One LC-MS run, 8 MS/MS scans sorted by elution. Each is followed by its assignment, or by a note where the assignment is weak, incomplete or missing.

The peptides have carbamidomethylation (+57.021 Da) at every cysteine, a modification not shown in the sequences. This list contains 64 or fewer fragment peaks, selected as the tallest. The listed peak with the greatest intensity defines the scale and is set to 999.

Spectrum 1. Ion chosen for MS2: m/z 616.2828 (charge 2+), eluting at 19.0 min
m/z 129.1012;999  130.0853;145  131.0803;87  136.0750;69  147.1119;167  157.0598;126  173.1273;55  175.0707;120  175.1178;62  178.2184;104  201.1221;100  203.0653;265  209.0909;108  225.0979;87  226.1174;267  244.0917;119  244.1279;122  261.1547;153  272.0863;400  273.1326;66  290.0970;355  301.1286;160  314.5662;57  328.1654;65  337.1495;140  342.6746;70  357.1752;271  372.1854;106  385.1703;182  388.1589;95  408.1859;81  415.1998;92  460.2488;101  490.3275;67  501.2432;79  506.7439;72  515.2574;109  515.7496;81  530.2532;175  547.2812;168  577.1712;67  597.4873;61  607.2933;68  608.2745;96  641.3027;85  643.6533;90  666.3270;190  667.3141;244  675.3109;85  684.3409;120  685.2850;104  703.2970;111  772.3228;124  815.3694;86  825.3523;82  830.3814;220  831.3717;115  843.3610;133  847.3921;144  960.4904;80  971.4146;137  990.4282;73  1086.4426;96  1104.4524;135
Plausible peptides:
* SDS(-h2o)LYHSAQNK (70%)
Ion assignments:
m/z 129.1012;999[y1-H2O]  130.0853;145[y1-NH3]  131.0803;87[?]  136.0750;69[imm(Y)]  147.1119;167[y1]  157.0598;126[?]  173.1273;55[?]  175.0707;120[a2]  175.1178;62[?]  178.2184;104[?]  201.1221;100[?]  203.0653;265[b2]  209.0909;108[?]  225.0979;87[int HS]  226.1174;267[?]  244.0917;119[a3]  244.1279;122[y2-NH3]  261.1547;153[y2]  272.0863;400[b3]  273.1326;66[int YH-CO]  290.0970;355[?]  301.1286;160[int YH]  314.5662;57[?]  328.1654;65[?]  337.1495;140[?]  342.6746;70[y6++]  357.1752;271[a4]  372.1854;106[y3-NH3]  385.1703;182[b4]  388.1589;95[int YHS]  408.1859;81[?]  415.1998;92[y7-H2O++]  460.2488;101[y4]  490.3275;67[?]  501.2432;79[int LYHS]  506.7439;72[y9-NH3++]  515.2574;109[y9++]  515.7496;81[?]  530.2532;175[y5-NH3]  547.2812;168[y5]  577.1712;67[?]  597.4873;61[?]  607.2933;68[?]  608.2745;96[?]  641.3027;85[?]  643.6533;90[?]  666.3270;190[y6-H2O]  667.3141;244[y6-NH3]  675.3109;85[?]  684.3409;120[y6]  685.2850;104[b6]  703.2970;111[?]  772.3228;124[b7]  815.3694;86[a8]  825.3523;82[b8-H2O]  830.3814;220[y7-NH3]  831.3717;115[?]  843.3610;133[b8]  847.3921;144[?]  960.4904;80[y8]  971.4146;137[b9]  990.4282;73[?]  1086.4426;96[?]  1104.4524;135[?]

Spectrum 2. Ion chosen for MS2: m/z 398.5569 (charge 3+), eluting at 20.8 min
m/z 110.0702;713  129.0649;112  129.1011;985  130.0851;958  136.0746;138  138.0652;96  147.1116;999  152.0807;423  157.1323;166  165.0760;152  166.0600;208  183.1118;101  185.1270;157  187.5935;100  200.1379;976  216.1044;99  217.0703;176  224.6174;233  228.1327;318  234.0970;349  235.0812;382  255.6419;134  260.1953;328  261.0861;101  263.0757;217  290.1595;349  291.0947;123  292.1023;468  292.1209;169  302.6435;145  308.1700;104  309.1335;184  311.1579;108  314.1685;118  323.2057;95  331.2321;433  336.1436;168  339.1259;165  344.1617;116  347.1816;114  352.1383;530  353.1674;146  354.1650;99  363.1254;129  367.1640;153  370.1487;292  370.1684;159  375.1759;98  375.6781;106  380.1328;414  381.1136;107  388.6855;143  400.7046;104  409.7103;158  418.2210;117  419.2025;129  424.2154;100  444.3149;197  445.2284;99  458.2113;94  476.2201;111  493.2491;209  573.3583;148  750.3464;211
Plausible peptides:
* (ac)-HKGQQEIALK (90%)
Backbone bonds with an ion: 7 of 9; Protein match: Histidine ammonia-lyase (Fjoh_1109, A5FKY3); Location: 243-252; Species: Flavobacterium johnsoniae
Ion assignments:
m/z 110.0702;713[imm(H)]  129.0649;112[?]  129.1011;985[y1-H2O]  130.0851;958[y1-NH3]  136.0746;138[?]  138.0652;96[?]  147.1116;999[y1]  152.0807;423[a1]  157.1323;166[?]  165.0760;152[?]  166.0600;208[?]  183.1118;101[?]  185.1270;157[?]  187.5935;100[?]  200.1379;976[?]  216.1044;99[?]  217.0703;176[?]  224.6174;233[?]  228.1327;318[?]  234.0970;349[?]  235.0812;382[?]  255.6419;134[?]  260.1953;328[y2]  261.0861;101[?]  263.0757;217[?]  290.1595;349[b2-H2O]  291.0947;123[?]  292.1023;468[?]  292.1209;169[?]  302.6435;145[b5-NH3++]  308.1700;104[b2]  309.1335;184[?]  311.1579;108[b5++]  314.1685;118[int EIA]  323.2057;95[?]  331.2321;433[y3]  336.1436;168[?]  339.1259;165[?]  344.1617;116[?]  347.1816;114[b3-H2O]  352.1383;530[?]  353.1674;146[?]  354.1650;99[?]  363.1254;129[?]  367.1640;153[b6-NH3++]  370.1487;292[?]  370.1684;159[?]  375.1759;98[?]  375.6781;106[b6++]  380.1328;414[?]  381.1136;107[?]  388.6855;143[?]  400.7046;104[?]  409.7103;158[?]  418.2210;117[?]  419.2025;129[?]  424.2154;100[?]  444.3149;197[y4]  445.2284;99[?]  458.2113;94[?]  476.2201;111[b4-NH3]  493.2491;209[b4]  573.3583;148[y5]  750.3464;211[b6]

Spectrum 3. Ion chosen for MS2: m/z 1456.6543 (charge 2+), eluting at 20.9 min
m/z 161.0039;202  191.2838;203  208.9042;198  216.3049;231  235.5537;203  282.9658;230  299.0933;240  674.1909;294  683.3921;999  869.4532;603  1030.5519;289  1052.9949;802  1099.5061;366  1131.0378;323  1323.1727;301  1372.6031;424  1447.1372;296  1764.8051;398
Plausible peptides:
* YNNGSDGVPKDHGVVSADDDADGKVHSR at M+1 (85%)
Backbone bonds with an ion: 7 of 27; Protein match: Catalase-peroxidase (katG, A5FD11); Location: 205-232; Species: Flavobacterium johnsoniae
Ion assignments:
m/z 161.0039;202[?]  191.2838;203[?]  208.9042;198[?]  216.3049;231[?]  235.5537;203[?]  282.9658;230[?]  299.0933;240[?]  674.1909;294[?]  683.3921;999[y6]  869.4532;603[y8]  1030.5519;289[?]  1052.9949;802[y20++]  1099.5061;366[y10]  1131.0378;323[y22++]  1323.1727;301[?]  1372.6031;424[y13]  1447.1372;296[parent-H2O++]  1764.8051;398[y17]

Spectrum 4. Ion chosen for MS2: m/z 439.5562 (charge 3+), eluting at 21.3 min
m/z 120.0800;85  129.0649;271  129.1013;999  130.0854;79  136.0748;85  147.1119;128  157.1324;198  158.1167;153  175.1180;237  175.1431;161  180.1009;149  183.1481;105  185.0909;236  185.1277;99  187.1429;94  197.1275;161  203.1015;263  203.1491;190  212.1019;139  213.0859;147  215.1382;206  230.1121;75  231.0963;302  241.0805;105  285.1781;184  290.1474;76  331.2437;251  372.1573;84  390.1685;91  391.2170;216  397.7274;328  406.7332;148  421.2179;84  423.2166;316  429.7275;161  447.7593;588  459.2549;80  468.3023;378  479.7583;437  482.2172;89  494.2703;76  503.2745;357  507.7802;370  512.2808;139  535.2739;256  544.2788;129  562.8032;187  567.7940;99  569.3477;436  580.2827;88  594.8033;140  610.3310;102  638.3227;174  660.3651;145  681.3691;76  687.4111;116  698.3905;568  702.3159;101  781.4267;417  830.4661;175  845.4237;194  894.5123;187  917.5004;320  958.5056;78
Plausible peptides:
* GATELM(ox)ETHK(me2)R (70%)
* GATELM(ox)ETHKR(me2) (20%)
Protein match: Thioredoxin family protein (Fjoh_0571, A5FMG8); Location: 154-164; Species: Flavobacterium johnsoniae
Ion assignments (top candidate):
m/z 120.0800;85[?]  129.0649;271[b2]  129.1013;999[?]  130.0854;79[?]  136.0748;85[?]  147.1119;128[?]  157.1324;198[?]  158.1167;153[?]  175.1180;237[y1]  175.1431;161[?]  180.1009;149[?]  183.1481;105[?]  185.0909;236[?]  185.1277;99[?]  187.1429;94[?]  197.1275;161[?]  203.1015;263[?]  203.1491;190[?]  212.1019;139[b3-H2O]  213.0859;147[?]  215.1382;206[?]  230.1121;75[b3]  231.0963;302[?]  241.0805;105[?]  285.1781;184[y4++]  290.1474;76[?]  331.2437;251[y2]  372.1573;84[int ELM(ox)-H2O]  390.1685;91[int ELM(ox)]  391.2170;216[y6-CH4SO++]  397.7274;328[?]  406.7332;148[?]  421.2179;84[?]  423.2166;316[y6++]  429.7275;161[?]  447.7593;588[y7-CH4SO++]  459.2549;80[?]  468.3023;378[y3]  479.7583;437[y7++]  482.2172;89[?]  494.2703;76[?]  503.2745;357[?]  507.7802;370[?]  512.2808;139[y8-CH4SO++]  535.2739;256[y8-H2O++]  544.2788;129[y8++]  562.8032;187[y9-CH4SO++]  567.7940;99[?]  569.3477;436[y4]  580.2827;88[?]  594.8033;140[y9++]  610.3310;102[?]  638.3227;174[?]  660.3651;145[?]  681.3691;76[y5-NH3]  687.4111;116[?]  698.3905;568[y5]  702.3159;101[?]  781.4267;417[y6-CH4SO]  830.4661;175[?]  845.4237;194[y6]  894.5123;187[y7-CH4SO]  917.5004;320[?]  958.5056;78[y7]

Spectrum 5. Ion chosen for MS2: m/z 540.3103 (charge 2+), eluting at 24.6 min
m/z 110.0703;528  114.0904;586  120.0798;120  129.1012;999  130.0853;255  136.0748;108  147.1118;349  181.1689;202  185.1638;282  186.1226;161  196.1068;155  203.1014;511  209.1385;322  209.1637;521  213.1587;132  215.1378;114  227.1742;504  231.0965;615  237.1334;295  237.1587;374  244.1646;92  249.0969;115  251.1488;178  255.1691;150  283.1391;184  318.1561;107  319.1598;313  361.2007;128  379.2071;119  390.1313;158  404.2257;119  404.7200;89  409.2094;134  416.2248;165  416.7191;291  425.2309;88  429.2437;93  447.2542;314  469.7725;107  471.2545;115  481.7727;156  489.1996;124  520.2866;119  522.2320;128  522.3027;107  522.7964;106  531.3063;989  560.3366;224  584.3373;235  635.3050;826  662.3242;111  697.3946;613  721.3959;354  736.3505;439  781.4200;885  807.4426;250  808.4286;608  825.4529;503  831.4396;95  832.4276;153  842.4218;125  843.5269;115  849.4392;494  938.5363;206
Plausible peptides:
* (ac)-VLQHLKGDK (80%)
Ion assignments:
m/z 110.0703;528[imm(H)]  114.0904;586[a1]  120.0798;120[?]  129.1012;999[y1-H2O]  130.0853;255[y1-NH3]  136.0748;108[?]  147.1118;349[y1]  181.1689;202[?]  185.1638;282[?]  186.1226;161[int KG]  196.1068;155[?]  203.1014;511[?]  209.1385;322[?]  209.1637;521[?]  213.1587;132[?]  215.1378;114[?]  227.1742;504[a2]  231.0965;615[?]  237.1334;295[?]  237.1587;374[b2-H2O]  244.1646;92[?]  249.0969;115[?]  251.1488;178[int HL]  255.1691;150[b2]  283.1391;184[?]  318.1561;107[?]  319.1598;313[y3]  361.2007;128[?]  379.2071;119[int LQH]  390.1313;158[?]  404.2257;119[y7-H2O++]  404.7200;89[y7-NH3++]  409.2094;134[?]  416.2248;165[?]  416.7191;291[?]  425.2309;88[?]  429.2437;93[y4-H2O]  447.2542;314[y4]  469.7725;107[y8++]  471.2545;115[?]  481.7727;156[?]  489.1996;124[?]  520.2866;119[b4]  522.2320;128[?]  522.3027;107[?]  522.7964;106[?]  531.3063;989[parent-H2O++]  560.3366;224[y5]  584.3373;235[?]  635.3050;826[?]  662.3242;111[?]  697.3946;613[y6]  721.3959;354[?]  736.3505;439[?]  781.4200;885[?]  807.4426;250[y7-H2O]  808.4286;608[y7-NH3]  825.4529;503[y7]  831.4396;95[?]  832.4276;153[?]  842.4218;125[?]  843.5269;115[?]  849.4392;494[?]  938.5363;206[y8]

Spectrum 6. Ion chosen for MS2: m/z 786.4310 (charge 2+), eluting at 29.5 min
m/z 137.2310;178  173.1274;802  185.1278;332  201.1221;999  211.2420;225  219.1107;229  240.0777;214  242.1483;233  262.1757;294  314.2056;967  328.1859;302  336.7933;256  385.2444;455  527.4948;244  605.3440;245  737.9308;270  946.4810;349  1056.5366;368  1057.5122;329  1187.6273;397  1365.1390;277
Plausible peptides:
* SILALQDEN(deam)AQLKK (45%)
* SILALQDENAQ(deam)LKK (20%)
Ion assignments (top candidate):
m/z 137.2310;178[?]  173.1274;802[a2]  185.1278;332[int LA]  201.1221;999[b2]  211.2420;225[?]  219.1107;229[?]  240.0777;214[?]  242.1483;233[int LQ]  262.1757;294[?]  314.2056;967[b3]  328.1859;302[?]  336.7933;256[?]  385.2444;455[b4]  527.4948;244[?]  605.3440;245[?]  737.9308;270[?]  946.4810;349[y8]  1056.5366;368[b10]  1057.5122;329[y9-NH3]  1187.6273;397[y10]  1365.1390;277[?]

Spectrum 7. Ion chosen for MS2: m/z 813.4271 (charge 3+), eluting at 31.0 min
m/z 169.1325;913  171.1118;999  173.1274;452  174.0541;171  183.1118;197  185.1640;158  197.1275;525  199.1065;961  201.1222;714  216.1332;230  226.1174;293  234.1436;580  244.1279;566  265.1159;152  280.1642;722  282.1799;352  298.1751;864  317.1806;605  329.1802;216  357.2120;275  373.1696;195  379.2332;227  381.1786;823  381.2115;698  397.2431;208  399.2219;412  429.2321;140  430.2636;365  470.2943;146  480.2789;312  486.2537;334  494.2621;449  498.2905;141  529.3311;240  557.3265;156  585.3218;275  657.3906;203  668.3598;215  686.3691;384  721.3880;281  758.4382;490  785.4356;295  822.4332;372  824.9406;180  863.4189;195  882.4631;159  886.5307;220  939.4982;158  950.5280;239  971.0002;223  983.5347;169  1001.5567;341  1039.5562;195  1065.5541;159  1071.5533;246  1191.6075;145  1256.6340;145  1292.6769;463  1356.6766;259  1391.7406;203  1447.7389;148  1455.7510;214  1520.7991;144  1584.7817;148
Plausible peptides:
* TPVTVIDKEVTW(kyn)DKTQVIM(ox)SK (90%)
Backbone bonds with an ion: 14 of 20; Protein match: PAS/PAC sensor protein (Fjoh_2525, A5FGW8); Location: 9-29; Species: Flavobacterium johnsoniae
Ion assignments:
m/z 169.1325;913[int PV-CO]  171.1118;999[a2]  173.1274;452[int VT-CO]  174.0541;171[?]  183.1118;197[int VT-H2O]  185.1640;158[?]  197.1275;525[int PV]  199.1065;961[b2]  201.1222;714[int VT]  216.1332;230[y2-H2O]  226.1174;293[?]  234.1436;580[y2]  244.1279;566[int DK]  265.1159;152[?]  280.1642;722[b3-H2O]  282.1799;352[?]  298.1751;864[b3]  317.1806;605[y3-CH4SO]  329.1802;216[int TQV]  357.2120;275[int IDK]  373.1696;195[int DKE]  379.2332;227[?]  381.1786;823[y3]  381.2115;698[b4-H2O]  397.2431;208[int PVTV]  399.2219;412[b4]  429.2321;140[int TVID]  430.2636;365[y4-CH4SO]  470.2943;146[a5]  480.2789;312[b5-H2O]  486.2537;334[int IDKE]  494.2621;449[y4]  498.2905;141[b5]  529.3311;240[y5-CH4SO]  557.3265;156[?]  585.3218;275[?]  657.3906;203[y6-CH4SO]  668.3598;215[?]  686.3691;384[?]  721.3880;281[y6]  758.4382;490[y7-CH4SO]  785.4356;295[?]  822.4332;372[y7]  824.9406;180[?]  863.4189;195[?]  882.4631;159[?]  886.5307;220[y8-CH4SO]  939.4982;158[?]  950.5280;239[y8]  971.0002;223[y16++]  983.5347;169[b9]  1001.5567;341[y9-CH4SO]  1039.5562;195[?]  1065.5541;159[y9]  1071.5533;246[?]  1191.6075;145[?]  1256.6340;145[?]  1292.6769;463[y11-CH4SO]  1356.6766;259[y11]  1391.7406;203[y12-CH4SO]  1447.7389;148[?]  1455.7510;214[y12]  1520.7991;144[?]  1584.7817;148[y13]

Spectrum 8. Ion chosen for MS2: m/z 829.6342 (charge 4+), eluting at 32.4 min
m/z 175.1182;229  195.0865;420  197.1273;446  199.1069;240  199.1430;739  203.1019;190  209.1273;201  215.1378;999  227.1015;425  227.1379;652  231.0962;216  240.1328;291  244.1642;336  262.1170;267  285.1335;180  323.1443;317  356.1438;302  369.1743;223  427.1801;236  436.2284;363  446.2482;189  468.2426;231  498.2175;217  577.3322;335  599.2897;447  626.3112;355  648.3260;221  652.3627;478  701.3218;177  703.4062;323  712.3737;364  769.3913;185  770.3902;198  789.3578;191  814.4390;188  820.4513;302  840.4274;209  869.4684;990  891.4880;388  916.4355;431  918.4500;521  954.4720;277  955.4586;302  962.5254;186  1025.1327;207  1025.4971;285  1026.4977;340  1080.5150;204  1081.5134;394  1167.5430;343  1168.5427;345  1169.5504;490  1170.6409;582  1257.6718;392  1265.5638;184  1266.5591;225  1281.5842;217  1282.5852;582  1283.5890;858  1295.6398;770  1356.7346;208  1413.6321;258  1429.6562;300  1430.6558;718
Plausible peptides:
* EITEGSIFHVETYGLNAM(ox)GSHAN(deam)QLSAHER (40%)
* EITEGSIFHVETYGLN(deam)AM(ox)GSHANQLSAHER (10%)
Ion assignments (top candidate):
m/z 175.1182;229[y1]  195.0865;420[?]  197.1273;446[?]  199.1069;240[?]  199.1430;739[?]  203.1019;190[?]  209.1273;201[?]  215.1378;999[a2]  227.1015;425[?]  227.1379;652[?]  231.0962;216[?]  240.1328;291[?]  244.1642;336[?]  262.1170;267[?]  285.1335;180[?]  323.1443;317[?]  356.1438;302[?]  369.1743;223[?]  427.1801;236[?]  436.2284;363[?]  446.2482;189[?]  468.2426;231[?]  498.2175;217[?]  577.3322;335[?]  599.2897;447[y5]  626.3112;355[?]  648.3260;221[?]  652.3627;478[?]  701.3218;177[?]  703.4062;323[?]  712.3737;364[y6]  769.3913;185[?]  770.3902;198[?]  789.3578;191[?]  814.4390;188[?]  820.4513;302[?]  840.4274;209[y7]  869.4684;990[?]  891.4880;388[?]  916.4355;431[?]  918.4500;521[?]  954.4720;277[?]  955.4586;302[y8]  962.5254;186[?]  1025.1327;207[y28+++]  1025.4971;285[?]  1026.4977;340[y9]  1080.5150;204[?]  1081.5134;394[?]  1167.5430;343[?]  1168.5427;345[?]  1169.5504;490[?]  1170.6409;582[?]  1257.6718;392[?]  1265.5638;184[?]  1266.5591;225[?]  1281.5842;217[?]  1282.5852;582[?]  1283.5890;858[?]  1295.6398;770[?]  1356.7346;208[?]  1413.6321;258[y26-NH3++]  1429.6562;300[b27-NH3++]  1430.6558;718[?]

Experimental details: The specimen is from Flavobacterium johnsoniae UW101. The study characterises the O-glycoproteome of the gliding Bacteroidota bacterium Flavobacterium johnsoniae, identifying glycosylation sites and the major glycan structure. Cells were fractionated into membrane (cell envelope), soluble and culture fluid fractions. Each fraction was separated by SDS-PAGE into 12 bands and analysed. Recorded for this sample: strain: UW101; material: soluble fraction; extract: SDS-PAGE gel bands, trypsin digest. Digestion protease: trypsin. Acquired on Orbitrap Fusion Lumos.